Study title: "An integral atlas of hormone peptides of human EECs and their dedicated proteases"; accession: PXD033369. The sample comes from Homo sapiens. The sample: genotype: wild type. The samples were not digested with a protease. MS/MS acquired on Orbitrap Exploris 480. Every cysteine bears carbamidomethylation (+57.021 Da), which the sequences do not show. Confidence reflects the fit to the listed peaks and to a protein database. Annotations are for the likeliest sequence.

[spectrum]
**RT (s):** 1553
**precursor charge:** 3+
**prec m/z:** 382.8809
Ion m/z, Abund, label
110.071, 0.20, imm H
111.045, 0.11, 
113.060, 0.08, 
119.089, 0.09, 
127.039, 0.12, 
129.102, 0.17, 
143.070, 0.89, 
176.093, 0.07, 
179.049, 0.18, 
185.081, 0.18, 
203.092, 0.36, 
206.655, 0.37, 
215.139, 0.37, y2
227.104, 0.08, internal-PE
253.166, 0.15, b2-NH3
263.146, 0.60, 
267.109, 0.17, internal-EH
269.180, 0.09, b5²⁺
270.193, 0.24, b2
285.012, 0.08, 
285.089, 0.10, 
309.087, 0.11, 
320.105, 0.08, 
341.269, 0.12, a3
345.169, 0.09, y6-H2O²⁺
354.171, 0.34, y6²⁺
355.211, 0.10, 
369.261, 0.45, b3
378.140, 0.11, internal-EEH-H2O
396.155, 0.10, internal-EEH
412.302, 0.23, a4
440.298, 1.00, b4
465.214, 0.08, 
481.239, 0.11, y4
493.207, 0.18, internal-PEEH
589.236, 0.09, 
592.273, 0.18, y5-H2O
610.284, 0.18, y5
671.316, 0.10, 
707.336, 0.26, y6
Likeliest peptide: LRVAPEEHPV - 0.99
Mods: none
Matched intensity: 54%
Backbone bonds with an ion: 6 of 9
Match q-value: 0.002